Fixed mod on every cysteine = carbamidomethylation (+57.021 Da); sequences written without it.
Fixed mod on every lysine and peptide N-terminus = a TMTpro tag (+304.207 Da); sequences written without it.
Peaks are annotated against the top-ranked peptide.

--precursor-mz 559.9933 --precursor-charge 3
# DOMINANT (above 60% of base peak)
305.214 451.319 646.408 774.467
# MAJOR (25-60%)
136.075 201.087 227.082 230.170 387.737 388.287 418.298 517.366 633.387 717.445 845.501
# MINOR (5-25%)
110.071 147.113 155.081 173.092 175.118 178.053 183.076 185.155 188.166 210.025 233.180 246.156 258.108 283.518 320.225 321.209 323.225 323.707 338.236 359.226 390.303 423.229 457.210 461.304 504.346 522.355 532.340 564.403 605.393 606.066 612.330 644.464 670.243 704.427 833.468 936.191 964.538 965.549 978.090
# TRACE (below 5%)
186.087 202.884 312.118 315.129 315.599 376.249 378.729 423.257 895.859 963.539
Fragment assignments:
451.319,y(1) +K
522.355,y(2) +A
633.387,y(3) +E[Dehydrated]
704.427,y(4) +A
833.468,y(5) +E
418.298,b(1) +L
517.366,b(2) +V
646.408,b(3) +E
717.445,b(4) +A
774.467,b(5) +G
845.501,b(6) +A
504.346,y(2)-H2O
390.303,a(1)
155.081,internal AE[Dehydrated]-CO
173.092,internal EA-CO
183.076,internal AE[Dehydrated]
201.087,internal EA
258.108,internal EAG
312.118,internal EAE[Dehydrated]
305.214,cleaved tag
Best candidate: LVEAGAEAE[Dehydrated]AK
Confidence: highly likely
Modified residues: dehydration on E9
Chemical formula: C62[13C]14H126N14[15N]4O23
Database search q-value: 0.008
Measured neutral mass: 1676.958 Da

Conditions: Digestion enzyme: trypsin. Run on Orbitrap Exploris 480. The software merged each recognised isotope cluster into one peak at charge 1.